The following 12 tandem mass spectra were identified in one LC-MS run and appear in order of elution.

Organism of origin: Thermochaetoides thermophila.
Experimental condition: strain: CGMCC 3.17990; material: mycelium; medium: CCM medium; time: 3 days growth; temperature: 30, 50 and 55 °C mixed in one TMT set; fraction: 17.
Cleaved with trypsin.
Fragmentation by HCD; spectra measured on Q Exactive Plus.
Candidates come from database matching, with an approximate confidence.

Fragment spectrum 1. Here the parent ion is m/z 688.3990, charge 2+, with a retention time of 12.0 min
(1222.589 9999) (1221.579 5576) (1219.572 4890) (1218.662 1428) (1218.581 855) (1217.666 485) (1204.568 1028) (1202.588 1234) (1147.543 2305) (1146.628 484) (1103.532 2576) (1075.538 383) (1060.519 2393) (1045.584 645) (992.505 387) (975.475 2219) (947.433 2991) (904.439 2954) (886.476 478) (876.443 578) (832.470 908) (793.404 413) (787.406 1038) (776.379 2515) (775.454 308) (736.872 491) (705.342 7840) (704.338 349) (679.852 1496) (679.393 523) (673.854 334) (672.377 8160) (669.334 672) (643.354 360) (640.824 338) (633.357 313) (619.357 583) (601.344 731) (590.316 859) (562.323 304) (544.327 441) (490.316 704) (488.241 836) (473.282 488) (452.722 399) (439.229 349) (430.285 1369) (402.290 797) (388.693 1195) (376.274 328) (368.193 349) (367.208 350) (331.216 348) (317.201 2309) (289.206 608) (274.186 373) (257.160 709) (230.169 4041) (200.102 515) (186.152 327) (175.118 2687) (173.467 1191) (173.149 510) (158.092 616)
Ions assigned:
- 230.169: intact tag
- 331.216: b1
- 376.274: y1
- 490.316: y3
- 544.327: b4
- 601.344: b5
- 619.357: y4
- 679.393: parent-18^2
- 775.454: y6
- 832.470: y7
- 886.476: b8
- 1045.584: y10
Hits:
1. [+229.1629]-TGGVGGVEGGK[+229.1629], 90%
Intensity explained: 11%; Source protein: Plasma membrane channel protein (CTHT_0032840, G0S5G1)

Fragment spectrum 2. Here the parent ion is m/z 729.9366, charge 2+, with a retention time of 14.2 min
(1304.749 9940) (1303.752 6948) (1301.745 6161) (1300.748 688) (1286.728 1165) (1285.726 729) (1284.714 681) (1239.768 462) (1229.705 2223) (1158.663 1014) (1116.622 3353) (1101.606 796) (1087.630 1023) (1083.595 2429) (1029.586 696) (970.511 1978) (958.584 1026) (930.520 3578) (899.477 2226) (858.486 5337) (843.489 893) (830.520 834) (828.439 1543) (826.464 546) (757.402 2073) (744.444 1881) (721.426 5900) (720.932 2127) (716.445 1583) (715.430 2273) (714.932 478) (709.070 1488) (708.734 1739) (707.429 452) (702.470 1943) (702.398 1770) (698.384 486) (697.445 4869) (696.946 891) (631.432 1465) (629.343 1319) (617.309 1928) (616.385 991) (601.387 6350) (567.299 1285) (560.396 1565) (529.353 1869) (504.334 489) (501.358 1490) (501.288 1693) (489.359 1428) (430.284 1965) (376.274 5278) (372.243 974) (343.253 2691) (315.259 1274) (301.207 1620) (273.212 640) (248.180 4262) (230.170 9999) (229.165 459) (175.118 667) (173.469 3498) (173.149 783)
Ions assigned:
- 230.170: intact tag
- 273.212: a1
- 301.207: b1
- 372.243: b2
- 376.274: y1
- 489.359: y2
- 501.288: b3
- 560.396: y3
- 629.343: b4
- 631.432: y4
- 702.470: y5
- 720.932: parent-18^2
- 721.426: parent-17^2
- 757.402: b5
- 828.439: b6
- 830.520: y6
- 899.477: b7
- 958.584: y7
- 970.511: b8
- 1083.595: b9
- 1087.630: y8
- 1158.663: y9
Hits:
1. [+229.1629]-AAEQQAAALK[+229.1629], 99%
Intensity explained: 35%; Source protein: Uncharacterized protein (CTHT_0025640, G0S612)

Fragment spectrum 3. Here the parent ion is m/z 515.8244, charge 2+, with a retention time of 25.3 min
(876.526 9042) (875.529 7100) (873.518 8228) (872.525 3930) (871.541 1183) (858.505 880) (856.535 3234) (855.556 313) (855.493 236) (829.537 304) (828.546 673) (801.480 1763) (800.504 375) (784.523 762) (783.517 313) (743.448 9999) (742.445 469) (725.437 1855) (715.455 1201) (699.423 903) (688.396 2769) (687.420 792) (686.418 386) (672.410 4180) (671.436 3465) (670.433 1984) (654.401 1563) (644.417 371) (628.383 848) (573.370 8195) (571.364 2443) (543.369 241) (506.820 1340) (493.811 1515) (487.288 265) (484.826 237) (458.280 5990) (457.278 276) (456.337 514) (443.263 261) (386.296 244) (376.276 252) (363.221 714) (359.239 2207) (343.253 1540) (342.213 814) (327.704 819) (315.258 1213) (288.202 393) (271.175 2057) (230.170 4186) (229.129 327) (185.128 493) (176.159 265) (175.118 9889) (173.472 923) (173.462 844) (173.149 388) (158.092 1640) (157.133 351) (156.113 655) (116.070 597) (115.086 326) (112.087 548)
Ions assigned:
- 112.087: immonium R-17
- 157.133: AL-28 internal
- 158.092: y1-17
- 175.118: y1
- 185.128: AL internal
- 230.170: intact tag
- 271.175: y2-17
- 288.202: y2
- 315.258: a1
- 342.213: y3-17
- 343.253: b1
- 359.239: y3
- 443.263: y4-17
- 458.280: b2
- 506.820: parent-18^2
- 543.369: a3
- 571.364: b3
- 573.370: y5
- 644.417: a4
- 654.401: b4-18
- 672.410: b4
- 688.396: y6
- 715.455: a5
- 725.437: b5-18
- 743.448: b5
- 856.535: b6
Hits:
1. [+229.1629]-LDLTALR, 99%
Intensity explained: 56%; Source protein: N-acetyltransferase domain-containing protein (CTHT_0063490, G0SEE8)

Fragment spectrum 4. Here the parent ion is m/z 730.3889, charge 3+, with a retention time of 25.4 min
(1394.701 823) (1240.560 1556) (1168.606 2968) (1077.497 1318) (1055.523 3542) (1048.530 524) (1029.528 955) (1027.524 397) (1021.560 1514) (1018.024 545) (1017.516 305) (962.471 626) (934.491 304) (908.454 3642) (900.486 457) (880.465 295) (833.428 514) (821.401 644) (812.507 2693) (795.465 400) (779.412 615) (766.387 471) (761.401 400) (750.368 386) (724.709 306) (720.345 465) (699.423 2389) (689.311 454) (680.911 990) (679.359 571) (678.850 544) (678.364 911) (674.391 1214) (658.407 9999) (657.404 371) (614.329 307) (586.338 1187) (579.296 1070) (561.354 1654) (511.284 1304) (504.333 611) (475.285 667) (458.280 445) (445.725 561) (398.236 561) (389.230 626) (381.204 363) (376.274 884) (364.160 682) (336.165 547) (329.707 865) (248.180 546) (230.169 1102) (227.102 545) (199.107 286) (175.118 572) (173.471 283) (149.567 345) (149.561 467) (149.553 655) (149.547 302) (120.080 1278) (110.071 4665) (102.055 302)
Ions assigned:
- 102.055: immonium E
- 110.071: immonium H
- 120.080: immonium F
- 199.107: PE-28 internal
- 227.102: PE internal
- 230.169: intact tag
- 329.707: y5^2
- 364.160: PEH internal
- 376.274: y1
- 398.236: y6^2
- 504.333: y3
- 511.284: y8^2
- 561.354: y4
- 579.296: b3
- 658.407: y5
- 678.364: b4
- 724.709: parent-17^3
- 761.401: b5-18
- 766.387: b11^2
- 779.412: b5
- 795.465: y6
- 880.465: a6
- 908.454: b6
- 1021.560: y8
- 1027.524: a7
- 1055.523: b7
- 1168.606: b8
- 1394.701: b10
Hits:
1. [+229.1629]-AYDVTEFLPEHPGGAK[+229.1629], 99%
Intensity explained: 62%; Source protein: L-lactate dehydrogenase (cytochrome) (CTHT_0032370, G0S561)
Probable co-eluting peptide: [+229.1629]-EVGALLHYDEIQC[+57.0215]GLSR [z=3] - y1 175.118, b2 458.280, b4 586.338, b5 699.423, y6 720.345, b6 812.507, y7 833.428, y8 962.471, y9 1077.497, y10 1240.560

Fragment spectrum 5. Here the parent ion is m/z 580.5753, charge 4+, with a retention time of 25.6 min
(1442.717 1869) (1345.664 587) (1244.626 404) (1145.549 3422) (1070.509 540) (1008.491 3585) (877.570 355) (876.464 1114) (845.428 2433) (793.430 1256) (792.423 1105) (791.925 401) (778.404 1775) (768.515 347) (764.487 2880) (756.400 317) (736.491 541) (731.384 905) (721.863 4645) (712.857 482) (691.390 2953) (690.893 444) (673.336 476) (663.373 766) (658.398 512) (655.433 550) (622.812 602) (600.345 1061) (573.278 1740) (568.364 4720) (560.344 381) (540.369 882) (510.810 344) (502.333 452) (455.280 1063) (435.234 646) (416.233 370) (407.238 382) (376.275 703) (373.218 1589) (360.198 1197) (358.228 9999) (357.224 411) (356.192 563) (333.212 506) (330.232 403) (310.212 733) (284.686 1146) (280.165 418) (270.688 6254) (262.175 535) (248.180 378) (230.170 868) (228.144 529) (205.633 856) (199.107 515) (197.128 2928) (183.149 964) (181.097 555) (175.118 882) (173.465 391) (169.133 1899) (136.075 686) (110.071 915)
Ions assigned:
- 110.071: immonium H
- 136.075: immonium Y
- 169.133: PV-28 internal
- 175.118: y1
- 181.097: PT-18 internal
- 197.128: PV internal
- 199.107: PT internal
- 230.170: intact tag
- 310.212: IPV internal
- 330.232: a1
- 356.192: y3-17
- 358.228: b1
- 373.218: y3
- 435.234: PTVH internal
- 455.280: b2
- 540.369: a3
- 568.364: b3
- 573.278: y10^2
- 600.345: y6
- 622.812: y11^2
- 673.336: y12^2
- 712.857: y13-18^2
- 721.863: y13^2
- 731.384: y7
- 736.491: a5
- 764.487: b5
- 778.404: y14^2
- 845.428: y8
- 876.464: y16^2
- 877.570: b6
- 1008.491: y9
- 1145.549: y10
- 1244.626: y11
- 1345.664: y12
- 1442.717: y13
Hits:
1. [+229.1629]-QPIPVLPTVHYNMGGIPTR, 99%
Intensity explained: 70%; Source protein: Succinate dehydrogenase [ubiquinone] flavoprotein subunit, mitochondrial (CTHT_0057970, G0SCP6)

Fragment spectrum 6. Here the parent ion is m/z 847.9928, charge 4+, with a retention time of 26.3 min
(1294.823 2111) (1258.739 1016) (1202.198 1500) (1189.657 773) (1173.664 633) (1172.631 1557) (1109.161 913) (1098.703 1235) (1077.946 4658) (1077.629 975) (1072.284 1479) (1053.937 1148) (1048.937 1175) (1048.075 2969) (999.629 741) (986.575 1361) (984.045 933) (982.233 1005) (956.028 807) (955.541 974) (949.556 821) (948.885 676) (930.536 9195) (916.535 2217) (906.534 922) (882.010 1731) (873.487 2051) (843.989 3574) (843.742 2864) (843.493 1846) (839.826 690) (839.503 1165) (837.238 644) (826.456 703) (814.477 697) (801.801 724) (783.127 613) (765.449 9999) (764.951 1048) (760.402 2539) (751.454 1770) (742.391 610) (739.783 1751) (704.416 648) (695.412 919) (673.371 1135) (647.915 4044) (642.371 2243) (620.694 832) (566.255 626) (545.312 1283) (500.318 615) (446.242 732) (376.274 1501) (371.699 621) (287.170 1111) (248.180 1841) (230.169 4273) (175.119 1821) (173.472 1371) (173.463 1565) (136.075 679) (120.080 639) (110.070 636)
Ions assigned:
- 175.119: y1
- 230.169: intact tag
- 446.242: b2
- 500.318: y6^2
- 545.312: b3
- 566.255: PPGEGQ internal
- 620.694: y15^3
- 642.371: y5
- 647.915: y9^2
- 673.371: b4
- 739.783: y16^3
- 742.391: b5-18
- 760.402: b5
- 765.449: b10^2
- 801.801: y18^3
- 839.503: y19^3
- 843.493: parent-18^4
- 843.742: parent-17^4
- 843.989: parent-17^4+i
- 873.487: b6
- 882.010: y14^2
- 916.535: b20^3
- 930.536: y15^2
- 948.885: b21^3
- 955.541: b14^2
- 984.045: b15^2
- 986.575: b7
- 999.629: y6
- 1048.075: b16^2
- 1072.284: b24^3
- 1098.703: y7
- 1109.161: y16^2
- 1172.631: b9
- 1202.198: y18^2
- 1258.739: y19^2
- 1294.823: y9
Hits:
1. [+229.1629]-SEVQSILGEK[+229.1629]PPGEGQPVVK[+229.1629]PWLAR, 99%
Intensity explained: 71%; Source protein: ubiquitinyl hydrolase 1 (CTHT_0016620, G0S2B2)

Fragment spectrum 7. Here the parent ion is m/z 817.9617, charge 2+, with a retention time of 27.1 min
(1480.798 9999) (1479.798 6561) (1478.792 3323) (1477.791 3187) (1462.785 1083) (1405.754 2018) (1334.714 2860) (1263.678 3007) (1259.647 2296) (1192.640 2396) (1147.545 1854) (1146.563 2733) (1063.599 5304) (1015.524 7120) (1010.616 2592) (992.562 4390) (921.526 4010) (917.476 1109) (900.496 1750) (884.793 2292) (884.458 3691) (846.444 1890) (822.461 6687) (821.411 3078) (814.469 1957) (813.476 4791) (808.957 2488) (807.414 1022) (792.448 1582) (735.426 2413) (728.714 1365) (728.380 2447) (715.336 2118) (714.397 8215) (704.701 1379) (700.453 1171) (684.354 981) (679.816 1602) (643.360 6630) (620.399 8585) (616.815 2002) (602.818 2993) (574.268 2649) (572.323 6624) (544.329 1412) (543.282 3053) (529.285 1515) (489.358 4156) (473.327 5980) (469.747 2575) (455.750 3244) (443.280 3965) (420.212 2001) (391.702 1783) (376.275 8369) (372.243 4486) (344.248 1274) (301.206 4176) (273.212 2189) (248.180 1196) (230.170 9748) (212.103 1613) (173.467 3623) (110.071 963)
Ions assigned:
- 230.170: intact tag
- 273.212: a1
- 301.206: b1
- 344.248: a2
- 372.243: b2
- 376.275: y1
- 443.280: b3
- 489.358: y2
- 544.329: a4
- 572.323: b4
- 620.399: y3
- 643.360: b5
- 714.397: b6
- 735.426: y4
- 808.957: parent-18^2
- 822.461: y5
- 900.496: b8
- 921.526: y6
- 992.562: y7
- 1015.524: b9
- 1063.599: y8
- 1146.563: b10
- 1192.640: y9
- 1259.647: b11
- 1263.678: y10
- 1334.714: y11
Hits:
1. [+229.1629]-AAAEAAVSDMLK[+229.1629], 99%
Intensity explained: 54%; Source protein: fructose-2,6-bisphosphate 2-phosphatase (CTHT_0000660, G0RYV0)

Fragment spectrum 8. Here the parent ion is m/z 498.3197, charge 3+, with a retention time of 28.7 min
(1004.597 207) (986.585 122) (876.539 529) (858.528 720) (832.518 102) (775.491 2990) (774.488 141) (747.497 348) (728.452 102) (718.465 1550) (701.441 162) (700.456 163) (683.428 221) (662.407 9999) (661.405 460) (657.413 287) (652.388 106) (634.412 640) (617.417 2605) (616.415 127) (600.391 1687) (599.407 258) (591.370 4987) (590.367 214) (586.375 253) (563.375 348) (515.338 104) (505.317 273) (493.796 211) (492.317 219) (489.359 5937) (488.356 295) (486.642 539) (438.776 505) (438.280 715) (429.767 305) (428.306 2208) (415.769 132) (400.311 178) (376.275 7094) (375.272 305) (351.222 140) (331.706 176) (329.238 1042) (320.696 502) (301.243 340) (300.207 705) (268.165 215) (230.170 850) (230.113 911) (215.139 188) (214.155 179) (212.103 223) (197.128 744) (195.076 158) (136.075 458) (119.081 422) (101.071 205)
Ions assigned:
- 101.071: immonium Q
- 136.075: immonium Y
- 197.128: LT-18 internal
- 212.103: TQ-18 internal
- 215.139: LT internal
- 230.113: TQ internal
- 230.170: intact tag
- 301.243: a1
- 329.238: b1
- 351.222: y4-17^2
- 376.275: y1
- 400.311: a2
- 428.306: b2
- 489.359: y2
- 492.317: parent-18^3
- 563.375: a3
- 591.370: b3
- 599.407: y3-18
- 600.391: y3-17
- 617.417: y3
- 634.412: a4
- 662.407: b4
- 700.456: y4-18
- 701.441: y4-17
- 718.465: y4
- 747.497: a5
- 775.491: b5
- 858.528: b6-18
- 876.539: b6
- 986.585: b7-18
- 1004.597: b7
Hits:
1. [+229.1629]-VVYALTQIK[+229.1629], 99%
Intensity explained: 86%; Source protein: Putative ribosomal protein (CTHT_0026460, G0S6J7)

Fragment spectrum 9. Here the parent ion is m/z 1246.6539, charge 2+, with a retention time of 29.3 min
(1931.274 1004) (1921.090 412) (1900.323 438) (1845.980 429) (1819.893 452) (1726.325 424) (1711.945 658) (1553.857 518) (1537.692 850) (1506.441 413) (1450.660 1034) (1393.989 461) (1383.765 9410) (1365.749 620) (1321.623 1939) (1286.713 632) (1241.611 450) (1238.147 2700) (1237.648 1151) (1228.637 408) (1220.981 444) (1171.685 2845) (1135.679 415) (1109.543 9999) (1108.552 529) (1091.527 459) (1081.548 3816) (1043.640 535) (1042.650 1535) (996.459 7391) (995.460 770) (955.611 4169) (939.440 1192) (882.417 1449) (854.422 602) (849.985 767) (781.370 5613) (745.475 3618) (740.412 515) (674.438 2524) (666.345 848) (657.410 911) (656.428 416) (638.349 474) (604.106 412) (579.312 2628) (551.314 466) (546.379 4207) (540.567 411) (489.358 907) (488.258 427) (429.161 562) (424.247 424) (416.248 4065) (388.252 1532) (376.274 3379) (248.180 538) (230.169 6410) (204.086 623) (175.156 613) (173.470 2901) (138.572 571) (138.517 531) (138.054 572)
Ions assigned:
- 230.169: intact tag
- 376.274: y1
- 388.252: a1
- 416.248: b1
- 429.161: PDES internal
- 489.358: y2
- 546.379: y3
- 551.314: a2
- 579.312: b2
- 638.349: a3
- 656.428: y4-18
- 657.410: y4-17
- 666.345: b3
- 674.438: y4
- 740.412: y12-17^2
- 745.475: y5
- 781.370: b4
- 854.422: a5
- 882.417: b5
- 939.440: b6
- 955.611: y7
- 996.459: b7
- 1042.650: y8
- 1081.548: a8
- 1091.527: b8-18
- 1109.543: b8
- 1171.685: y9
- 1237.648: parent-18^2
- 1238.147: parent-17^2
- 1286.713: y10
- 1321.623: b10
- 1365.749: y11-18
- 1383.765: y11
- 1450.660: b11
- 1537.692: b12
- 1553.857: y13
- 1711.945: y15
Hits:
1. [+229.1629]-WYSDTGGIPDESPIAQGLK[+229.1629], 99%
Intensity explained: 85%; Source protein: Methyltransferase-like protein (CTHT_0004390, G0RZV9)

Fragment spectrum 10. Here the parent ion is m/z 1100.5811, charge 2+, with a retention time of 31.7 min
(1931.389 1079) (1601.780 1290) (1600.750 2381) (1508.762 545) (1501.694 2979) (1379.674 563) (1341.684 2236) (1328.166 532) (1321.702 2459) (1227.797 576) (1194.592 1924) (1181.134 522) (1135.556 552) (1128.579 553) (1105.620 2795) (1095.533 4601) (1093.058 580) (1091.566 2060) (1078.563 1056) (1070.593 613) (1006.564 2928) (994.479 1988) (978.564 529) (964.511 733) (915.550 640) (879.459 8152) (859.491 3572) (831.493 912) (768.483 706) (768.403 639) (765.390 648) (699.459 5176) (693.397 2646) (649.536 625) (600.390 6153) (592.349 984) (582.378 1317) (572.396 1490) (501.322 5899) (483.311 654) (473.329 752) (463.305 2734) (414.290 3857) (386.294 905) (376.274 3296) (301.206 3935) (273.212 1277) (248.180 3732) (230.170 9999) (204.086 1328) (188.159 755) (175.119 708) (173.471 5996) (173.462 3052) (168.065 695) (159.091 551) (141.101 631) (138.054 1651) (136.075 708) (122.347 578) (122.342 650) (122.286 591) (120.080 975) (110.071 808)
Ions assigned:
- 120.080: immonium F
- 230.170: intact tag
- 273.212: a1
- 301.206: b1
- 376.274: y1
- 386.294: a2
- 414.290: b2
- 463.305: y2
- 473.329: a3
- 483.311: b3-18
- 501.322: b3
- 572.396: a4
- 582.378: b4-18
- 592.349: y3
- 600.390: b4
- 693.397: y4
- 699.459: b5
- 831.493: a6
- 859.491: b6
- 879.459: y6
- 978.564: a7
- 994.479: y7
- 1006.564: b7
- 1091.566: parent-18^2
- 1095.533: y8
- 1105.620: b8
- 1194.592: y9
- 1321.702: b10
- 1341.684: y10
- 1501.694: y11
- 1600.750: y12
Hits:
1. [+229.1629]-ALSVVC[+57.0215]FVTDGETESK[+229.1629], 99%
Intensity explained: 72%; Source protein: UBX domain-containing protein 2 (CTHT_0013080, G0S1C2)

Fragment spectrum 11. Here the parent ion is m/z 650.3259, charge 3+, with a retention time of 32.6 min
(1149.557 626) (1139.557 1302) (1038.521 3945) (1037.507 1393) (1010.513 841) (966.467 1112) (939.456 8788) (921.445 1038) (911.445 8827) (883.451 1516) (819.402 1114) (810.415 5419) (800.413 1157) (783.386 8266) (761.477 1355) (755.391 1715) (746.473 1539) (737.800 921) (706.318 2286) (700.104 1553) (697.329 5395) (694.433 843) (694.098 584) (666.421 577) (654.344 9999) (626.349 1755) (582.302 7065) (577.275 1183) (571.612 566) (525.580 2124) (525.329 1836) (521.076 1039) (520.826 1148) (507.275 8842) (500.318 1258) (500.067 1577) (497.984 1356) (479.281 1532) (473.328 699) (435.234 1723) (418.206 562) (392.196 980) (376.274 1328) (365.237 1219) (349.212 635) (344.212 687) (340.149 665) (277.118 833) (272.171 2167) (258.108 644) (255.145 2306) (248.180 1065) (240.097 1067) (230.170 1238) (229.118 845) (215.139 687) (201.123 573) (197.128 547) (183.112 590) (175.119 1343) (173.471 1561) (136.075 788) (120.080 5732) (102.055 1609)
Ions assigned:
- 102.055: immonium E
- 120.080: immonium F
- 136.075: immonium Y
- 175.119: y1
- 201.123: VE-28 internal
- 229.118: VE internal
- 230.170: intact tag
- 240.097: EQ-18 internal
- 255.145: y2-17
- 258.108: EQ internal
- 272.171: y2
- 277.118: FE internal
- 344.212: b2
- 418.206: y3-17
- 435.234: y3
- 479.281: a3
- 507.275: b3
- 582.302: y4
- 626.349: a4
- 654.344: b4
- 697.329: y5
- 755.391: a5
- 783.386: b5
- 810.415: y6
- 883.451: a6
- 911.445: b6
- 921.445: y7-18
- 939.456: y7
- 1010.513: b7
- 1038.521: y8
- 1139.557: b8
- 1149.557: y9-17
Hits:
1. [+229.1629]-GGYFEQVEIDFYPR, 99%
Intensity explained: 73%; Source protein: Methyltransferase-like protein (CTHT_0058360, G0SCT5)

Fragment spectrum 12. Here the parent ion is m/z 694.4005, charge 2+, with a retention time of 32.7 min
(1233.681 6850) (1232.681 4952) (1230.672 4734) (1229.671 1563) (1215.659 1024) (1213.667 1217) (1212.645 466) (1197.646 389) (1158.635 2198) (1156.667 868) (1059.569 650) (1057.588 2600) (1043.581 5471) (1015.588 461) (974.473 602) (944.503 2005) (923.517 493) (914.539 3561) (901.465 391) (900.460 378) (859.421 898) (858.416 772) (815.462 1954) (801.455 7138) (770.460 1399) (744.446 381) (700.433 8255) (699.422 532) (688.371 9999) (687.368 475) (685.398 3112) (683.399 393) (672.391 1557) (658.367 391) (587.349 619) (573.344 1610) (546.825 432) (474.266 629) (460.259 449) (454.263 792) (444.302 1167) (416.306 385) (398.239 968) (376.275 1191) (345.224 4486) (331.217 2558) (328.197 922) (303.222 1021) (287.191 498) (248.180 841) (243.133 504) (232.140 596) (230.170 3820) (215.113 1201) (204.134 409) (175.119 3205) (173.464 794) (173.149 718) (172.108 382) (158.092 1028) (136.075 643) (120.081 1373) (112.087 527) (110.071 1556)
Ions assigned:
- 112.087: immonium R-17
- 158.092: y1-17
- 175.119: y1
- 215.113: y2-17
- 230.170: intact tag
- 232.140: y2
- 243.133: LE internal
- 303.222: a1
- 328.197: y3-17
- 331.217: b1
- 345.224: y3
- 416.306: a2
- 444.302: b2
- 474.266: y4
- 573.344: b3
- 587.349: y5
- 685.398: parent-18^2
- 688.371: b4
- 700.433: y6
- 801.455: b5
- 815.462: y7
- 914.539: b6
- 944.503: y8
- 1015.588: a7
- 1043.581: b7
- 1057.588: y9
- 1156.667: b8
Hits:
1. [+229.1629]-TLEDLIELGR, 99%
Intensity explained: 61%; Source protein: Phenylacetyl-CoA ligase-like protein (CTHT_0008210, G0RZZ9)